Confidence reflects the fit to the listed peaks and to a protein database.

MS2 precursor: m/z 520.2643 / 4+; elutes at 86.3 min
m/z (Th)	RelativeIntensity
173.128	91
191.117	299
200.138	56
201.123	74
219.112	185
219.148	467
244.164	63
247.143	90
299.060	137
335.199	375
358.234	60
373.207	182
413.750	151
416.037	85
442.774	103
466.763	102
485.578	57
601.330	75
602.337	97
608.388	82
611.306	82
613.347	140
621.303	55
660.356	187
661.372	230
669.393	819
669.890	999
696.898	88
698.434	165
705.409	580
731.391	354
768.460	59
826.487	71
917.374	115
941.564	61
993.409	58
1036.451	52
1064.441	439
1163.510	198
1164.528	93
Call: FVADWSREN[+0.9840]GFVPAKPEK
Match confidence: likely, 75%
Marked peaks: a2 (219.15), b2 (247.14), y6^2 (335.20), y3 (373.21), y16^3 (611.31), y6 (669.39), y7 (768.46), b10 (1163.51)

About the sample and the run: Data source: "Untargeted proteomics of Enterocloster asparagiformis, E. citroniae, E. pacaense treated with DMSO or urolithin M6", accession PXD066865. Sample conditions: material: cell lysate; treatment: vehicle (DMSO); time: 4 h. For digestion, trypsin was used. Instrument: Orbitrap Fusion.